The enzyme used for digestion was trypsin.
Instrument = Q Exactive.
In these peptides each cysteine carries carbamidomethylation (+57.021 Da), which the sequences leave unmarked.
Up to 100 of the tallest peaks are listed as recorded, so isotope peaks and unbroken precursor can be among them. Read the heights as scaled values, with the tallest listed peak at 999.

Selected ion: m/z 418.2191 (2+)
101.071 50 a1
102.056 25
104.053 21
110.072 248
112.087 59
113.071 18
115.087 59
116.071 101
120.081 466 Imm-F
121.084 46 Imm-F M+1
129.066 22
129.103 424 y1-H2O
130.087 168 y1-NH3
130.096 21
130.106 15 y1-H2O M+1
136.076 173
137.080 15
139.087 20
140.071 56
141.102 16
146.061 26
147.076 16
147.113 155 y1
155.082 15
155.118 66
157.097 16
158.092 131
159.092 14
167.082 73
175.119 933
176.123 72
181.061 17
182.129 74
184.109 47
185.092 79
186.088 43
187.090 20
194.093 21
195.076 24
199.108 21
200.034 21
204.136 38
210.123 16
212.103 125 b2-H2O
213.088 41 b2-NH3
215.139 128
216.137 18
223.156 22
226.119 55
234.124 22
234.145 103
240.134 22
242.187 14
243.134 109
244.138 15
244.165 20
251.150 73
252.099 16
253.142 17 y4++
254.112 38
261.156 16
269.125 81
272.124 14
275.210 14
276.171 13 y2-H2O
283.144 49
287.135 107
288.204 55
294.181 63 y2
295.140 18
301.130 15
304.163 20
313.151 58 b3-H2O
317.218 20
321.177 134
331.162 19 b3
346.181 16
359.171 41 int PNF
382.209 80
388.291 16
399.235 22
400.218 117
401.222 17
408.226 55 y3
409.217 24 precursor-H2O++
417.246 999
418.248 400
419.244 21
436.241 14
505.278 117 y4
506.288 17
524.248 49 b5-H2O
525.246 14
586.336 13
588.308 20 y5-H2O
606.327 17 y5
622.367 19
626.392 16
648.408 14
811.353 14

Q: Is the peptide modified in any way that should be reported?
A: Nope.

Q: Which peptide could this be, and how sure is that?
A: QTTPNFK
How sure: 99%

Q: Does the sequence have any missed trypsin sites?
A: No site was missed.

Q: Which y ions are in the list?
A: y1, y2, y3, y4 and y5.